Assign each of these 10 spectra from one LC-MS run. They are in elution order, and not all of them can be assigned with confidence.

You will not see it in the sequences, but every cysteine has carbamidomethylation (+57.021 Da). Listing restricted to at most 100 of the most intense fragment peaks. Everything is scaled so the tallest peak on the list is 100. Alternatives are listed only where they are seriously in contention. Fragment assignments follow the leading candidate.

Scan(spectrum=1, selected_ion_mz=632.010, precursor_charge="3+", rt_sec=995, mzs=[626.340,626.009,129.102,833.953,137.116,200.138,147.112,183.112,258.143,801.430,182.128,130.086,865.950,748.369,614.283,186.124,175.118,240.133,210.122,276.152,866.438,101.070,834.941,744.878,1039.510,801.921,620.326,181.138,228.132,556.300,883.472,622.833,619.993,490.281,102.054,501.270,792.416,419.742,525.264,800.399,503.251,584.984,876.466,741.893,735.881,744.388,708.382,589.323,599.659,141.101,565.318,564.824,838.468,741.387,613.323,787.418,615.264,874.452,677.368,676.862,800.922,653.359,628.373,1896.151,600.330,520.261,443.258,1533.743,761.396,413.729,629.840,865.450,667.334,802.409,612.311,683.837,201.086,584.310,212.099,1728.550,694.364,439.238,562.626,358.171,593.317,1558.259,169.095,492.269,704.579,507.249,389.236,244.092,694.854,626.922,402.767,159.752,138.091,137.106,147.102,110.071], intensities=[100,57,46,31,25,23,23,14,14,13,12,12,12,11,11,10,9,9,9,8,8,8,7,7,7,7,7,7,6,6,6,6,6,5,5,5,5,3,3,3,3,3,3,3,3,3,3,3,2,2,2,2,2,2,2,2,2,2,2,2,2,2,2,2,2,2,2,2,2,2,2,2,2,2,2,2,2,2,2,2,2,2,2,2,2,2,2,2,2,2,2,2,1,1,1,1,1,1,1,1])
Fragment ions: y1 (147.112), y2 (276.152), y3 (389.236), y4 (490.281), y6 (748.369), y7 (876.466), y8 (1039.510), y8++ (520.261), y9++ (584.310), y11++ (676.862), y12++ (741.387), y14++ (833.953), y14+++ (556.300), y15++ (883.472), y15+++ (589.323), b2 (228.132), b15++ (874.452), y1-H2O (129.102), y1-NH3 (130.086), y2-H2O (258.143), b2-H2O (210.122), b5-NH3 (525.264), b6-NH3 (653.359), b8-NH3 (838.468), b8-NH3++ (419.742), b9-NH3++ (501.270), b10-H2O++ (564.824), b10-NH3++ (565.318), b11-NH3++ (629.840), b12-NH3++ (694.364), b13-H2O++ (744.388), b13-NH3++ (744.878), b14-H2O++ (800.922), b14-NH3++ (801.430), b15-H2O++ (865.450), b15-NH3++ (865.950), a1 (101.070), a2 (200.138), precursor-H2O+++ (626.009), precursor-NH3+++ (626.340), internal GKEK (443.258), imm. E (102.054), y11++ 13C (677.368), y12++ 13C (741.893)
Potential peptides:
* QVGKEKGKYKEETIEK [firm, 99%]
Bonds covered: 12 of 15

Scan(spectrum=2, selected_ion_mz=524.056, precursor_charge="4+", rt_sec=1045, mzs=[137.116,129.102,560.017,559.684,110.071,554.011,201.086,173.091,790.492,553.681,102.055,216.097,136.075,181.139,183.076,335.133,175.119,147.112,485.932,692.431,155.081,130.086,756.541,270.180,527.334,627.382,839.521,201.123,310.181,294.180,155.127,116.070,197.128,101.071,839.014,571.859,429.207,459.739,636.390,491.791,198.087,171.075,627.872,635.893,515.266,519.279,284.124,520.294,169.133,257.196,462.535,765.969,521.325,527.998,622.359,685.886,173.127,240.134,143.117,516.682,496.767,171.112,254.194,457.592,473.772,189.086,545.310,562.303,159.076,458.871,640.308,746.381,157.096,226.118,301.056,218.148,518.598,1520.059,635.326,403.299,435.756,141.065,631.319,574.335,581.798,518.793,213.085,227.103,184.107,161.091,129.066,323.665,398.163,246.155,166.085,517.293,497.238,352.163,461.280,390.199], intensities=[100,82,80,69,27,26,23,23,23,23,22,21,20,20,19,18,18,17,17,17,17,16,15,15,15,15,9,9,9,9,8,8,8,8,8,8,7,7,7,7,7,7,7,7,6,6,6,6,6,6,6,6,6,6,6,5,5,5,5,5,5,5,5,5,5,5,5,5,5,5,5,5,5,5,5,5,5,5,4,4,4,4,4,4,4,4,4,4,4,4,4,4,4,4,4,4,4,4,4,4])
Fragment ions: y1 (147.112), y3 (403.299), y6 (756.541), y9++ (571.859), y10++ (635.893), y11++ (692.431), y13++ (790.492), y13+++ (527.334), y14++ (839.014), y14+++ (559.684), b2 (201.086), y1-H2O (129.102), y1-NH3 (130.086), y2-H2O (257.196), y10-NH3++ (627.382), b2-H2O (183.076), b3-H2O (284.124), b4-H2O (398.163), a1 (102.055), a2 (173.091), internal PPV (294.180), imm. Q (101.071), y14+++ 13C (560.017), y10++ 13C (636.390), y14++ 13C (839.521)
Potential peptides:
* EATNPPVIQEEKPKKKKK via the M+1 peak [good, 85%]
Bonds covered: 9 of 17

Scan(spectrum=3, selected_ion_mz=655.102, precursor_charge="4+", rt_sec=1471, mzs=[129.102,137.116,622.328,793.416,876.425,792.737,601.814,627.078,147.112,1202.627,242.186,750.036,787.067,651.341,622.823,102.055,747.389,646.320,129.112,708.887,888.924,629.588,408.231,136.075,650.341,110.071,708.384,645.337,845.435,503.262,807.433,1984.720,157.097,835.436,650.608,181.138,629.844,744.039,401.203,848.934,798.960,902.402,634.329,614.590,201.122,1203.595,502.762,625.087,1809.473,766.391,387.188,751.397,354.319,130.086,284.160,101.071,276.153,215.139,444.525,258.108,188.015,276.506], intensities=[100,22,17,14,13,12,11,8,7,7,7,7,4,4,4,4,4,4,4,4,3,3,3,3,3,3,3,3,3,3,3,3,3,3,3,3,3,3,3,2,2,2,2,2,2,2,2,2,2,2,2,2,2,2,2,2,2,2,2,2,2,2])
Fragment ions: y1 (147.112), y2 (276.153), y6 (747.389), y7 (876.425), y8++ (502.762), y10 (1202.627), y10++ (601.814), y12++ (708.887), y13++ (766.391), y19+++ (750.036), y20+++ (792.737), y21+++ (835.436), b2 (242.186), b12++ (708.384), b14++ (807.433), y1-H2O (129.102), y1-NH3 (130.086), y3-NH3 (387.188), imm. Q (101.071), imm. E (102.055)
Potential peptides:
* LKKTETQEKN(deam)TLPTKETIEQEK [good, 95%]
* LKKTETQ(deam)EKNTLPTKETIEQEK [speculative, 5%]
Localization is not certain.
Bonds covered: 11 of 21

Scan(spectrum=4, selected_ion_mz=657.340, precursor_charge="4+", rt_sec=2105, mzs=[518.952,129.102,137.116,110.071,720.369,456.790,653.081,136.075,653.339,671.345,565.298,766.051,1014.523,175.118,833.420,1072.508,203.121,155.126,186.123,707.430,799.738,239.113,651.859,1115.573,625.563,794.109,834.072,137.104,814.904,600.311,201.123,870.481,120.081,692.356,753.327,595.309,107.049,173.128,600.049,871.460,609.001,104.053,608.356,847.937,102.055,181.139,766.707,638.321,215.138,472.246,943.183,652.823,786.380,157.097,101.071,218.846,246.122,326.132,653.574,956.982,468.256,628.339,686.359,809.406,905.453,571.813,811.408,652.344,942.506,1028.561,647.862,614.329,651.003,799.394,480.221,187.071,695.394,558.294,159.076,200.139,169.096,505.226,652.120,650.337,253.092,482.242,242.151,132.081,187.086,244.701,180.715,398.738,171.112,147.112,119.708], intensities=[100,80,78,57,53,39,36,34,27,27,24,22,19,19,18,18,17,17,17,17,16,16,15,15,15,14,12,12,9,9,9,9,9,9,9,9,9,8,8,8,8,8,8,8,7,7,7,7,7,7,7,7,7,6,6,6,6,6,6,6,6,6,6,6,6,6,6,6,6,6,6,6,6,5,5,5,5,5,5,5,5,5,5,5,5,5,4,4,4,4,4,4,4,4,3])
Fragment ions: y1 (175.118), y7++ (456.790), y13+++ (518.952), y16+++ (595.309), y17++ (956.982), y17+++ (638.321), y18+++ (671.345), y19+++ (720.369), y20+++ (766.051), y21+++ (799.738), y22+++ (833.420), b4 (468.256), b10 (1072.508), b3-H2O++ (157.097), precursor-NH3++++ (653.081), imm. Q (101.071), imm. E (102.055), imm. H (110.071), imm. F (120.081)
Potential peptides:
* KTTHFVEGGDAGNREDQINRLIR [good, 90%]
Bonds covered: 10 of 22

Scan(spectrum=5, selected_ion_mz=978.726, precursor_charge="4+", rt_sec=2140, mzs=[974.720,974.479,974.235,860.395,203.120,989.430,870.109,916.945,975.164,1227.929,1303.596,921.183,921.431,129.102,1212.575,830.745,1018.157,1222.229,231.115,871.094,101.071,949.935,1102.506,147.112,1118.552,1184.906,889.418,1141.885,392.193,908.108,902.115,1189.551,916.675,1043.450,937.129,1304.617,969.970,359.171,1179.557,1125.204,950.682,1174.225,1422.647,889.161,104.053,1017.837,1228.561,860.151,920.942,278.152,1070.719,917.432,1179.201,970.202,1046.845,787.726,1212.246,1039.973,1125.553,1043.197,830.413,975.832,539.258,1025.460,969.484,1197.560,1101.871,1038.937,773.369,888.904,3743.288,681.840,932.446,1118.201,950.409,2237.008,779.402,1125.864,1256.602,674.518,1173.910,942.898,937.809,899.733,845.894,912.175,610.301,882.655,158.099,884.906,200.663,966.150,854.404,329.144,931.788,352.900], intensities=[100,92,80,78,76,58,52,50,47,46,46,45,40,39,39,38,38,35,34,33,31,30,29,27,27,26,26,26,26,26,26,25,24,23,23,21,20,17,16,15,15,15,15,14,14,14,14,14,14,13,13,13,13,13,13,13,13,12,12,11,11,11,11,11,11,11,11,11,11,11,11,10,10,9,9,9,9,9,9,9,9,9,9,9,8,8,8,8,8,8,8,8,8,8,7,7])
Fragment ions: y1 (147.112), y2 (278.152), y3 (392.193), y4 (539.258), y5 (610.301), y6 (773.369), y7 (860.395), y8 (989.430), y9 (1102.506), y10 (1189.551), y11 (1303.596), y16++ (916.945), y17++ (974.479), y21+++ (830.413), y28+++ (1118.201), y29+++ (1141.885), y30+++ (1184.906), y31++++ (920.942), b2 (231.115), b3 (359.171), b12 (1422.647), b17++ (1039.973), b22+++ (870.109), b23+++ (908.108), b24+++ (937.129), b26+++ (1017.837), b27+++ (1046.845), b30+++ (1173.910), y1-H2O (129.102), a2 (203.120), precursor-NH3++++ (974.235), internal QEA (329.144), imm. Q (101.071), imm. M (104.053), y21+++ 13C (830.745)
Potential peptides:
* MVQEAEKYKAEDEKQRDKVSSKNSLESYAFNMK via the M+1 peak [good, 85%]
Bonds covered: 18 of 32

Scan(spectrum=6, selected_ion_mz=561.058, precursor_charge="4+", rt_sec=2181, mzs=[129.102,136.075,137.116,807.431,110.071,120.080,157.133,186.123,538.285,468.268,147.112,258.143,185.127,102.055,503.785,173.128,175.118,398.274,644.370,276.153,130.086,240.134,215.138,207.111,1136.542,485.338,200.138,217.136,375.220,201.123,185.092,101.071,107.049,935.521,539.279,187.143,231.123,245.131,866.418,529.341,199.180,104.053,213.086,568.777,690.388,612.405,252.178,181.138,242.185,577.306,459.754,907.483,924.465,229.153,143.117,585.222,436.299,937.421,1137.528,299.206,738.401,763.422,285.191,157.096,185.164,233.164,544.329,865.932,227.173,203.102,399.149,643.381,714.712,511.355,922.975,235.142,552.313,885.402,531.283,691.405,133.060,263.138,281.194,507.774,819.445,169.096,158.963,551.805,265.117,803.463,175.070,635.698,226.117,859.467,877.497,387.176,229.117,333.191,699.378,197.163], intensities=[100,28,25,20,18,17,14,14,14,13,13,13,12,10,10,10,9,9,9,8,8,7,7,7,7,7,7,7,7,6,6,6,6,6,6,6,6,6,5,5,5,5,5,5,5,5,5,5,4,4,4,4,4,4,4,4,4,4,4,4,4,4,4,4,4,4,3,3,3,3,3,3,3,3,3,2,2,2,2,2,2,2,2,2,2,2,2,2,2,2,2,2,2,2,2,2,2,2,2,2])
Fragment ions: y1 (147.112), y2 (276.153), y3 (375.220), y4 (538.285), y6 (738.401), y8 (924.465), y10 (1136.542), y10++ (568.777), y15++ (865.932), y19+++ (714.712), b2 (157.096), b3 (285.191), b4 (398.274), b5 (511.355), b6 (612.405), y1-NH3 (130.086), y2-H2O (258.143), b10-H2O++ (544.329), a2 (129.102), internal GKI (299.206), internal PDAD (399.149), imm. E (102.055), imm. H (110.071), imm. Y (136.075)
Potential peptides:
* VGKIITVEKHPDADSLYVEK [firm, 99%]
Bonds covered: 13 of 19

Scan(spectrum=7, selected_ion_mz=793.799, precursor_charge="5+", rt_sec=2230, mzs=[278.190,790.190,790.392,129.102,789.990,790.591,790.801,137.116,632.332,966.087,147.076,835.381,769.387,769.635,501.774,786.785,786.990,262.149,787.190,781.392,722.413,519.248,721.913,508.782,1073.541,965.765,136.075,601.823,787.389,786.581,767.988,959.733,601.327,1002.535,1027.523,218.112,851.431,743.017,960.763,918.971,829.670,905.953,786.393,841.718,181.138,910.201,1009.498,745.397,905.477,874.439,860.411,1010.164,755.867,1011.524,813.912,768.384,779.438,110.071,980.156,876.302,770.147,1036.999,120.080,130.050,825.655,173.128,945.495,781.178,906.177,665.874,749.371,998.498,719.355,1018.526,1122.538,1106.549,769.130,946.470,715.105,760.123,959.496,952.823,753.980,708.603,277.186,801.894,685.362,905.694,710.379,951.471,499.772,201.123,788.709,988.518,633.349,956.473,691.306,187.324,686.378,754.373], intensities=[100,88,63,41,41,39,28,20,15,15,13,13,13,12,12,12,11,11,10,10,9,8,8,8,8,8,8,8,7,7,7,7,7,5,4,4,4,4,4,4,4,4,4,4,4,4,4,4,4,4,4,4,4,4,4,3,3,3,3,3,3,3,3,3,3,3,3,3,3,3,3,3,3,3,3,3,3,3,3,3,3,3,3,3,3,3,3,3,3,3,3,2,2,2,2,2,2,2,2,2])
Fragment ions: y2 (262.149), y4 (519.248), y5 (632.332), y8 (945.495), y9 (1073.541), y10++ (601.327), y12++ (721.913), y13++ (779.438), y25+++ (998.498), b19++ (1122.538), b15-H2O++ (905.953), precursor-H2O^5 (789.990), precursor-NH3^5 (790.190), imm. Y (136.075), y10++ 13C (601.823), y12++ 13C (722.413), precursor-NH3^5 13C (790.392), precursor-NH3^5 13C2 (790.591)
Potential peptides:
* EAKQQEEKIEKMRAEDGENYDIKKQAEILQESR via the M+1 peak [good, 90%]
Bonds covered: 10 of 32

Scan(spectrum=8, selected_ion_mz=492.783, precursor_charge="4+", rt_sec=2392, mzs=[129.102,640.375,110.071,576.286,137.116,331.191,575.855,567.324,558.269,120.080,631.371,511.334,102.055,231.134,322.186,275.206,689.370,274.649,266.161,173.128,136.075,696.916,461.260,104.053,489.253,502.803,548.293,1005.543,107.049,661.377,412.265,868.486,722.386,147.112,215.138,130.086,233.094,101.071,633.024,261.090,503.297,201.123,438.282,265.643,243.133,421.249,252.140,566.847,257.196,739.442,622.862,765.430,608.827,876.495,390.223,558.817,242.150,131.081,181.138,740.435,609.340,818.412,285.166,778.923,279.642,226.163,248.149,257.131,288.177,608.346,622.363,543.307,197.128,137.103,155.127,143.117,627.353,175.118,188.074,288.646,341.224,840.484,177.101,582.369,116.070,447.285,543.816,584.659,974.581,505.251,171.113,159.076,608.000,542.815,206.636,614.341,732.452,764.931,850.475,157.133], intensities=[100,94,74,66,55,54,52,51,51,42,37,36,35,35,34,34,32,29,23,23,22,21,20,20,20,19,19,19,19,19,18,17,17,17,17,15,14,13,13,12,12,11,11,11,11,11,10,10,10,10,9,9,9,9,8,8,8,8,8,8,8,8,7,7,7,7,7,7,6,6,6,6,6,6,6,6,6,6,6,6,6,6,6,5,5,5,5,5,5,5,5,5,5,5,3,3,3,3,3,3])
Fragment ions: y1 (147.112), y2 (275.206), y3 (412.265), y3++ (206.636), y5 (582.369), y9++ (511.334), y9+++ (341.224), y10++ (575.855), y11++ (640.375), y12++ (696.916), y13++ (740.435), y17+++ (633.024), b3 (285.166), b5 (489.253), b6 (576.286), b6++ (288.646), b7 (689.370), b8 (818.412), b11++ (608.827), b14++ (722.386), b15++ (778.923), b17+++ (608.000), y1-H2O (129.102), y1-NH3 (130.086), y2-H2O (257.196), y10-H2O++ (566.847), y11-H2O++ (631.371), b6-H2O++ (279.642), a2 (101.071), a5 (461.260), a6 (548.293), a7 (661.377), internal VA-CO (143.117), internal VA (171.113), internal SL-CO (173.128), internal SL (201.123), internal LE-CO (215.138), internal AGI (242.150), internal LE (243.133), internal HK (266.161), imm. E (102.055), imm. H (110.071), imm. F (120.080)
Potential peptides:
* AGRGFSLEELRVAGIHKK [firm, 99%]
Bonds covered: 13 of 17

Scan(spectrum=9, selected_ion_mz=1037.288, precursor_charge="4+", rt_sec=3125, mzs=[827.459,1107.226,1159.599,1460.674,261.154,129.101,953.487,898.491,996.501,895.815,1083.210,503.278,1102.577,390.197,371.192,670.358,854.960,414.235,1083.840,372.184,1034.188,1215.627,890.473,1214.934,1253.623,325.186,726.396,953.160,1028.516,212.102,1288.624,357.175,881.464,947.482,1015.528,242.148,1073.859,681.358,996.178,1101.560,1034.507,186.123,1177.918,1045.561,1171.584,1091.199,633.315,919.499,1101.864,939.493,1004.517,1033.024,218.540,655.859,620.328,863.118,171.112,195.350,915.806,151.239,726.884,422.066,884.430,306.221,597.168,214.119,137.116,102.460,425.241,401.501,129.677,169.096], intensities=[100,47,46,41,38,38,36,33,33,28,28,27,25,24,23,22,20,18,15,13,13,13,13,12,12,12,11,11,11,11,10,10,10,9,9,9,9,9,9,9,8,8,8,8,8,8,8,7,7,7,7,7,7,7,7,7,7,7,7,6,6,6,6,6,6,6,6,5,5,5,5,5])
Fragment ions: y2 (261.154), y3 (390.197), y4 (503.278), y7 (827.459), y7++ (414.235), y8 (898.491), y9 (1045.561), y10 (1102.577), y11 (1159.599), y12 (1288.624), y14 (1460.674), y32+++ (1171.584), b2 (171.112), b3 (242.148), b4 (371.192), b6 (633.315), b8 (884.430), b11++ (620.328), b13++ (726.396), b15++ (854.960), b24+++ (895.815), b26+++ (953.160), b27+++ (996.178), b29+++ (1034.188), b30+++ (1083.210), b34+++ (1214.934), y1-H2O (129.101), y3-H2O (372.184), y8-NH3 (881.464), y9-NH3 (1028.516), internal AP (169.096), internal GK (186.123), internal PN (212.102), internal NV (214.119), internal PNI (325.186), internal LEN (357.175), b26+++ 13C (953.487)
Potential peptides:
* IGAEVYHNLKNVIKEKYGKDATNVGDEGGFAPNILENK via the M+1 peak [good, 85%]
Bonds covered: 18 of 37

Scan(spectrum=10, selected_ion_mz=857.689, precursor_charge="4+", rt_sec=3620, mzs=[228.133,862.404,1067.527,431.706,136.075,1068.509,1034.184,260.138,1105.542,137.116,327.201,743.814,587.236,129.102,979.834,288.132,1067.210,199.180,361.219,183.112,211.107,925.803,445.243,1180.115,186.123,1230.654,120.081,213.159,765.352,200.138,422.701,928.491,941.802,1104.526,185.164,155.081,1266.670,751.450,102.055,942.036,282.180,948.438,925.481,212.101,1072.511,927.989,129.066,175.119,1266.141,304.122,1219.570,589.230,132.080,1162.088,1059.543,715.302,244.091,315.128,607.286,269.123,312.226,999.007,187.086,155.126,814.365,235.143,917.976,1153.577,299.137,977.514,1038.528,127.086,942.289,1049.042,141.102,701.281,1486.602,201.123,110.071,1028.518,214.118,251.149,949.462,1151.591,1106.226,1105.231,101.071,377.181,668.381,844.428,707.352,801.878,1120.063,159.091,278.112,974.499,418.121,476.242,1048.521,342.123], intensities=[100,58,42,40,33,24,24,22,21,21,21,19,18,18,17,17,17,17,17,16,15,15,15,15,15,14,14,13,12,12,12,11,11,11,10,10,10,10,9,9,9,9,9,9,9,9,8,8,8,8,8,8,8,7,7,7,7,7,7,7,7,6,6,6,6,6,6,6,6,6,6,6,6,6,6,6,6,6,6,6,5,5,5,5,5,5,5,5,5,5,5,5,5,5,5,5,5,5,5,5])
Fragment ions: y1 (175.119), y3 (361.219), y4 (476.242), y5 (607.286), y7 (765.352), y8 (862.404), y8++ (431.706), y10 (1104.526), y11 (1219.570), y17++ (927.989), y18++ (977.514), y22++ (1180.115), y23++ (1230.654), y26+++ (925.481), y27+++ (979.834), y28+++ (1034.184), y29+++ (1067.210), y30+++ (1105.231), b2 (228.133), b3 (327.201), b9 (1068.509), b21++ (1162.088), y8-H2O++ (422.701), y13-H2O++ (707.352), b2-NH3 (211.107), b21-NH3++ (1153.577), a2 (200.138), internal PG-CO (127.086), internal PG (155.081), internal VL-CO (185.164), internal GK (186.123), internal VL (213.159), internal NV (214.118), internal NE (244.091), internal YN (278.112), internal VLV (312.226), internal NEA (315.128), internal NVY (377.181), internal PGTMDS (589.230), imm. E (102.055), imm. Y (136.075), y17++ 13C (928.491)
Potential peptides:
* INVYYNEATGGKYVPRAVLVDLEPGTMDSVR via the M+1 peak [fair, 80%]
* INVYYN(deam)EATGGKYVPRAVLVDLEPGTMDSVR [speculative, 10%]

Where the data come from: The sample was prepared from Homo sapiens. Sample conditions: material: cell lysate; method: SILAC, Q Exactive; silac pair: MCF-10A vs MCF-7. Proteins were proteolysed with trypsin. Which fragmentation method? HCD.